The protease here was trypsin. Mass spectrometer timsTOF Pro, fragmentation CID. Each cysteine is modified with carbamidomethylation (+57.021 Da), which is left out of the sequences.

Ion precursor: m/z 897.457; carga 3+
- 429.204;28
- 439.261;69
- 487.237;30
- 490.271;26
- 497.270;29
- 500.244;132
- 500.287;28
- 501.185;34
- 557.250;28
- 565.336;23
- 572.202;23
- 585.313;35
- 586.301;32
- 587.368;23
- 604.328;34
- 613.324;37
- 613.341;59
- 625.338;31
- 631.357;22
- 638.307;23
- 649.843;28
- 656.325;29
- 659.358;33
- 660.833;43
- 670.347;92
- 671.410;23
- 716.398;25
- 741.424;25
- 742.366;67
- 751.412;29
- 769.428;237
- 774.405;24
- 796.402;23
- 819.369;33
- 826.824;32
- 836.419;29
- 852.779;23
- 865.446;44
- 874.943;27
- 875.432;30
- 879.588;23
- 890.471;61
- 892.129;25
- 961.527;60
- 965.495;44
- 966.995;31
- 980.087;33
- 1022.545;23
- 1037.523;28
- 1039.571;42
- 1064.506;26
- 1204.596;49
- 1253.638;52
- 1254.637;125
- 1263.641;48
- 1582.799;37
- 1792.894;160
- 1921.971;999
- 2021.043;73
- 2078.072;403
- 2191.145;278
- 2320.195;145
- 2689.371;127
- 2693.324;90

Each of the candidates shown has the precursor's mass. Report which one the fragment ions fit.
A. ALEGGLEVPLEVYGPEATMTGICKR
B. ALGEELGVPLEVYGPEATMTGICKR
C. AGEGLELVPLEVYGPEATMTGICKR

B; ALGEELGVPLEVYGPEATMTGICKR. Looking at matched b and y ions, we get 11 for A, 15 for B and 10 for C.

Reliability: confident
Fragment matches: 1921.971 -> y17 | 2078.072 -> y19 | 2191.145 -> y20 | 769.428 -> b8 | 2320.195 -> y21 | 500.244 -> b5 | 670.347 -> b7 | 2021.043 -> y18 | 439.261 -> int(VPLE) | 742.366 -> y13++ | 1253.638 -> y23++ | 1263.641 -> y11 | 865.446 -> y7 | 660.833 -> y12++ | 1582.799 -> y14 | 613.324 -> b6 | 751.412 -> b8-H2O | 1037.523 -> y9 | 429.204 -> int(LGEE) | 716.398 -> y6-H2O | 741.424 -> a8